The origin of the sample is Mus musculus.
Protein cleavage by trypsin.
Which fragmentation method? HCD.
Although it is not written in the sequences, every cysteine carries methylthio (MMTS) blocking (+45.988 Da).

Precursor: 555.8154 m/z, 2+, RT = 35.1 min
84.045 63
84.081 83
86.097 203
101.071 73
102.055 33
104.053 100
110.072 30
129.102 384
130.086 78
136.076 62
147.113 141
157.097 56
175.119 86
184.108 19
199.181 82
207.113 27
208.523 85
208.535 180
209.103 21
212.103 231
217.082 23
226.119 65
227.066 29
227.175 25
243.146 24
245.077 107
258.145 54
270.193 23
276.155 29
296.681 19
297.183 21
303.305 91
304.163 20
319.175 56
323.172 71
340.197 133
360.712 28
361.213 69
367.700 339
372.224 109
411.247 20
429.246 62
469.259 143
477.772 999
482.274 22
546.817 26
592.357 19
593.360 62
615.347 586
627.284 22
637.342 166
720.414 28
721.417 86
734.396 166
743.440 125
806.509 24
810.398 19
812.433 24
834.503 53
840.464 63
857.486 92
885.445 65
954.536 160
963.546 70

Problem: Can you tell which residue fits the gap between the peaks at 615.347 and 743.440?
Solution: The observed gap, 128.093, agrees with the residue mass of lysine (K), 128.095.

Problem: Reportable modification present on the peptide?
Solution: None.

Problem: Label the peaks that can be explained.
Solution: y1 (175.119) | y5 (615.347) | y6 (743.440) | y6^2+ (372.224) | y7 (857.486) | y7^2+ (429.246) | y8 (954.536) | y8^2+ (477.772) | b2 (157.097) | y2-H2O (270.193) | y7-NH3 (840.464) | y8-NH3^2+ (469.259) | a2 (129.102) | prec-H2O^2+ (546.817) | int PN-CO (184.108) | int PN (212.103) | int NK (243.146) | int PNK (340.197) | immonium E-H2O (84.045) | immonium K-NH3 (84.081) | immonium L/I (86.097) | immonium E (102.055)

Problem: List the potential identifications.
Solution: GVPNKPETLR, almost certain